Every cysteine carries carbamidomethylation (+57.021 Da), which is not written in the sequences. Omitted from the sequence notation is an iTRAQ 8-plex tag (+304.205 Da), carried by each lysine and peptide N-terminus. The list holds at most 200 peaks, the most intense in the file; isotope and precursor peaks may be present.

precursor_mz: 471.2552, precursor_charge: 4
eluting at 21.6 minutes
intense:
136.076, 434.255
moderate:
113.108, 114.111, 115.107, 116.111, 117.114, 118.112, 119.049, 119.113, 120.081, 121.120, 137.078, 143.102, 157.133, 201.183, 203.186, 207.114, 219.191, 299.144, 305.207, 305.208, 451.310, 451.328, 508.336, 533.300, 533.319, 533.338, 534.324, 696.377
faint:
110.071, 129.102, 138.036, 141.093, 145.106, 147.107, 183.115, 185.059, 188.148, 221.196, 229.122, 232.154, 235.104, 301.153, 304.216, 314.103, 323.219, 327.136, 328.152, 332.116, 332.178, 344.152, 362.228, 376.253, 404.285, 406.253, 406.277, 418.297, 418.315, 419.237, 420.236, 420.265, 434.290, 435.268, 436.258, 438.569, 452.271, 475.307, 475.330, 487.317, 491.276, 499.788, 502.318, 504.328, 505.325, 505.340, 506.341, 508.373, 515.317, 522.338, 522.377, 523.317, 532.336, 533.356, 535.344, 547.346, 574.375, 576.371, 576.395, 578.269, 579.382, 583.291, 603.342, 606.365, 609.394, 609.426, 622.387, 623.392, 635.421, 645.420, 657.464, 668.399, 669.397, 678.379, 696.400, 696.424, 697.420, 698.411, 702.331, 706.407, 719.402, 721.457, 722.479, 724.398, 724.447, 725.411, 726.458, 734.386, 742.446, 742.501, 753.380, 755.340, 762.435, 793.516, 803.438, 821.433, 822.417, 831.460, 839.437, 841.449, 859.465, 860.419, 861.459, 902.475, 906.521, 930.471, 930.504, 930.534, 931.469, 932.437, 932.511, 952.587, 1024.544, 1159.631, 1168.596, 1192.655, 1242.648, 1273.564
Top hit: EVYYALDDTGK [confident]
Chemical formula: C71[13C]14H132N18[15N]2O27 | Monoisotopic mass: 1880.9981 Da | Precursor mass error: -3.4 ppm | Protein's organism: Arachis hypogaea | Measured neutral mass: 1880.992 Da
Peak assignments:
* 136.076 = Imm-Y
* 434.255 = b1
* 508.336 = y2
* 696.377 = b3
* 115.107 = tag reporter
* 118.112 = tag reporter
* 117.114 = tag reporter
* 116.111 = tag reporter
* 113.108 = tag reporter
* 114.111 = tag reporter
* 451.310 = y1
* 533.319 = b2
* 121.120 = tag reporter
* 119.113 = tag reporter
* 534.324 = b2 isotope
* 137.078 = Imm-Y isotope
* 839.437 = y5
* 668.399 = a3
* 505.325 = a2
* 235.104 = int(YA)
* 406.253 = a1
* 930.471 = b5
* 515.317 = b2-H2O
* 859.465 = b4
* 609.394 = y3
* 724.398 = y4
* 706.407 = y4-H2O
* 1168.596 = y8-H2O
* 434.290 = y1-NH3
* 678.379 = b3-H2O
* 821.433 = y5-H2O
* 669.397 = a3 isotope
* 822.417 = y5-NH3
* 931.469 = b5 isotope
* 841.449 = b4-H2O

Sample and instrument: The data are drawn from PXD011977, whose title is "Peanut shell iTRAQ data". Organism(s): Arachis hypogaea. Recorded for this sample: run type: fraction series; material: shell; extract: high-pH reversed-phase peptide fraction; itraq channels: mixed treatment conditions. The digesting enzyme was trypsin. The mass spectrometer used for acquisition was TripleTOF 5600.